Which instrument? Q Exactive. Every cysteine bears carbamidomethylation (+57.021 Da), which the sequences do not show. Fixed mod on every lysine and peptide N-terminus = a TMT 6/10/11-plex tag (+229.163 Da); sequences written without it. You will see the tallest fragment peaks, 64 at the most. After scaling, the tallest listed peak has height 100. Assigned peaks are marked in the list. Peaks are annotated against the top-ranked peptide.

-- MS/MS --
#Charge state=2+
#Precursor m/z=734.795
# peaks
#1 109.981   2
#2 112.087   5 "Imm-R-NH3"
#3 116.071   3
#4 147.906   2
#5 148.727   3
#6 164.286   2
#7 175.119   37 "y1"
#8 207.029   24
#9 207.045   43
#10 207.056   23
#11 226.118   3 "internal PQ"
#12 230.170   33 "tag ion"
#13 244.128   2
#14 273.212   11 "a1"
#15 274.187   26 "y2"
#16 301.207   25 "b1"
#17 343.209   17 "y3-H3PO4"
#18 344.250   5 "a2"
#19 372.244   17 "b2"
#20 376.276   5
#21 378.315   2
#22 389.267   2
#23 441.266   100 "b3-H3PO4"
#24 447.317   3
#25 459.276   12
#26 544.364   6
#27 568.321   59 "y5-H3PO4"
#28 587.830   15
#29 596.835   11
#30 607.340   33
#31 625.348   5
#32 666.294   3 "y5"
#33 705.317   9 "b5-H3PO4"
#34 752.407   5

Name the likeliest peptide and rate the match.
AAS(ph)PS(ph)PQS(ph)VR
Estimated confidence: 99%